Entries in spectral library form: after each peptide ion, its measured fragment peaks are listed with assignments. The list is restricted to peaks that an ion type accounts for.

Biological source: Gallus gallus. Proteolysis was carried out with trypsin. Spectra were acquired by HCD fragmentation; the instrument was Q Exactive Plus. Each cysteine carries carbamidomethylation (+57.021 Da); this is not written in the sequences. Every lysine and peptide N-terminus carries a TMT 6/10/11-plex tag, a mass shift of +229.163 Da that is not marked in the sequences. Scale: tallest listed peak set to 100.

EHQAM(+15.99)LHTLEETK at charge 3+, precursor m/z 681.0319
101.071;3.9%[immonium Q] 110.071;100.0%[immonium H]
187.144;4.5%[internal TL-CO] 215.138;4.5%[internal TL]
221.103;3.6%[internal HT-H2O] 230.170;28.9%[intact tag]
239.114;8.5%[internal HT] 266.124;3.5%[internal HQ]
312.668;17.1%[b(3)++] 331.218;4.7%[a(1)+]
348.187;47.3%[b(4)++] 359.212;9.8%[b(1)+]
376.276;21.9%[y(1)+] 421.704;58.9%[b(5)++]
468.277;5.9%[a(2)+] 477.322;37.6%[y(2)+]
478.250;7.6%[b(6)++] 496.271;16.9%[b(2)+]
534.797;19.6%[y(7)-H2O++] 543.798;9.9%[y(7)++]
546.774;12.6%[b(7)++] 596.336;3.3%[a(3)+]
597.295;11.9%[b(8)++] 606.365;31.7%[y(3)+]
624.328;12.6%[b(3)+] 659.697;21.2%[prec-CH4SO+++]
675.028;15.4%[prec-H2O+++] 677.358;4.5%[b(4)-H2O+]
695.369;21.7%[b(4)+] 717.400;9.5%[y(4)-H2O+]
735.406;55.7%[y(4)+] 778.403;28.5%[b(5)-CH4SO+]
842.405;17.5%[b(5)+] 848.490;48.7%[y(5)+]
891.487;36.5%[b(6)-CH4SO+] 931.525;5.8%[y(6)-H2O+]
949.539;50.0%[y(6)+] 955.482;19.4%[b(6)+]
1068.582;2.9%[y(7)-H2O+] 1086.604;6.3%[y(7)+]
Estimated probability: 99%

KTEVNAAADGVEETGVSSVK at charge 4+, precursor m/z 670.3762
102.055;11.3%[immonium E] 157.097;2.4%[internal GV]
159.076;3.1%[internal TG] 187.072;1.6%[internal AD]
187.107;2.3%[internal VS] 226.118;2.0%[internal GVS-H2O]
230.170;17.4%[intact tag] 241.081;7.0%[internal EE-H2O]
244.092;2.7%[internal ADG] 244.129;1.9%[internal GVS]
259.092;5.8%[internal EE] 376.275;41.2%[y(1)+]
409.263;1.9%[b(3)++] 458.795;3.5%[b(4)++]
475.343;20.0%[y(2)+] 515.819;8.8%[b(5)++]
551.336;20.9%[b(6)++] 562.376;22.7%[y(3)+]
586.855;38.4%[b(7)++] 622.374;18.5%[b(8)++]
631.394;3.5%[y(4)-H2O+] 649.408;50.7%[y(4)+]
679.887;35.1%[b(9)++] 699.391;1.7%[b(10)-H2O++]
708.398;100.0%[b(10)++] 748.474;4.7%[y(5)+]
748.922;2.7%[b(11)-H2O++] 757.931;35.5%[b(11)++]
805.496;11.6%[y(6)+] 813.448;1.9%[b(12)-H2O++]
822.453;22.2%[b(12)++] 877.966;1.6%[b(13)-H2O++]
886.973;7.7%[b(13)++] 906.542;1.9%[y(7)+]
928.493;4.0%[b(14)-H2O++] 956.999;3.3%[b(15)-H2O++]
966.001;2.8%[b(15)++] 1030.626;2.5%[b(5)+]
Estimated probability: 99%

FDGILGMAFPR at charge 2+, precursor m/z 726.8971
104.053;20.1%[immonium M] 112.087;11.5%[immonium R-NH3]
120.080;39.5%[immonium F] 157.108;3.7%[y(1)-H2O+]
158.092;11.3%[y(1)-NH3+] 175.118;23.3%[y(1)+]
230.169;74.2%[intact tag] 255.144;71.0%[y(2)-NH3+]
260.106;5.4%[internal GMA] 272.170;36.4%[y(2)+]
349.242;18.7%[a(1)+] 377.237;17.4%[b(1)+]
402.213;13.8%[y(3)-NH3+] 419.238;11.0%[y(3)+]
490.272;5.6%[y(4)+] 492.263;64.2%[b(2)+]
549.284;20.1%[b(3)+] 634.373;18.0%[a(4)+]
662.367;31.1%[b(4)+] 678.333;16.9%[y(6)+]
717.885;10.4%[prec-H2O++] 775.451;17.6%[b(5)+]
791.416;21.4%[y(7)+] 832.474;60.5%[b(6)+]
904.501;5.8%[y(8)+] 935.514;9.6%[a(7)+]
961.524;100.0%[y(9)+] 963.509;36.4%[b(7)+]
1006.548;5.3%[a(8)+] 1034.547;54.6%[b(8)+]
1076.545;32.2%[y(10)+] 1153.617;12.1%[a(9)+]
1181.615;25.8%[b(9)+]
Estimated probability: 99%

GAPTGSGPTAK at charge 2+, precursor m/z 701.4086
230.170;87.3%[intact tag] 287.192;43.0%[b(1)+]
330.234;61.8%[a(2)+] 358.228;100.0%[b(2)+]
376.276;53.5%[y(1)+] 447.312;19.9%[y(2)+]
522.794;14.2%[y(9)++] 556.331;15.2%[b(4)+]
613.346;11.6%[b(5)+] 645.411;25.2%[y(4)+]
692.410;32.2%[prec-H2O++] 757.400;22.4%[b(7)+]
789.470;13.0%[y(6)+] 846.500;29.2%[y(7)+]
947.518;11.0%[y(8)+] 955.506;14.5%[b(9)+]
1026.556;21.6%[b(10)+] 1044.589;86.7%[y(9)+]
1115.616;10.2%[y(10)+]
Estimated probability: 99%

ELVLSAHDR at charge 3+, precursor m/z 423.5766
110.071;23.8%[immonium H] 112.087;3.3%[immonium R-NH3]
157.109;1.6%[y(1)-H2O+] 158.092;3.4%[y(1)-NH3+]
159.076;1.3%[internal SA] 175.119;44.0%[y(1)+]
181.109;1.3%[internal AH-CO] 183.112;2.6%[internal LS-H2O]
201.124;1.2%[internal LS] 209.103;7.8%[internal AH]
214.105;19.1%[y(3)++] 230.169;9.6%[intact tag]
249.625;6.2%[y(4)++] 253.093;4.9%[internal HD]
273.118;2.7%[y(2)-NH3+] 278.124;1.7%[internal SAH-H2O]
290.145;14.5%[y(2)+] 293.140;7.7%[y(5)++]
296.134;4.8%[internal SAH] 324.130;2.2%[internal AHD]
331.217;5.3%[a(1)+] 349.685;1.6%[y(6)++]
359.212;47.1%[b(1)+] 410.177;7.7%[y(3)-NH3+]
411.163;3.7%[internal SAHD] 427.204;16.8%[y(3)+]
444.301;12.8%[a(2)+] 472.296;100.0%[b(2)+]
481.217;2.1%[y(4)-NH3+] 498.240;17.2%[y(4)+]
543.369;11.5%[a(3)+] 567.260;3.1%[y(5)-H2O+]
568.246;8.1%[y(5)-NH3+] 571.364;66.8%[b(3)+]
585.273;54.4%[y(5)+] 680.348;3.1%[y(6)-H2O+]
684.449;8.5%[b(4)+] 698.357;17.5%[y(6)+]
753.466;3.3%[b(5)-H2O+] 771.474;3.0%[b(5)+]
Estimated probability: 99%

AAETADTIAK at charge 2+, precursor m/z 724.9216
230.170;100.0%[intact tag] 273.212;17.1%[a(1)+]
301.207;32.4%[b(1)+] 344.249;8.6%[a(2)+]
372.243;24.2%[b(2)+] 376.275;50.2%[y(1)+]
447.312;43.7%[y(2)+] 473.293;9.2%[a(3)+]
501.286;29.6%[b(3)+] 560.397;12.3%[y(3)+]
574.340;5.6%[a(4)+] 602.336;16.3%[b(4)+]
661.443;39.8%[y(4)+] 673.373;10.9%[b(5)+]
715.914;19.7%[prec-H2O++] 776.471;10.8%[y(5)+]
788.396;54.2%[b(6)+] 847.515;13.6%[y(6)+]
871.431;6.1%[b(7)-H2O+] 889.446;27.4%[b(7)+]
948.558;15.6%[y(7)+] 984.514;5.4%[b(8)-H2O+]
1002.539;15.3%[b(8)+] 1073.564;15.3%[b(9)+]
1077.601;8.2%[y(8)+] 1148.634;15.6%[y(9)+]
Estimated probability: 99%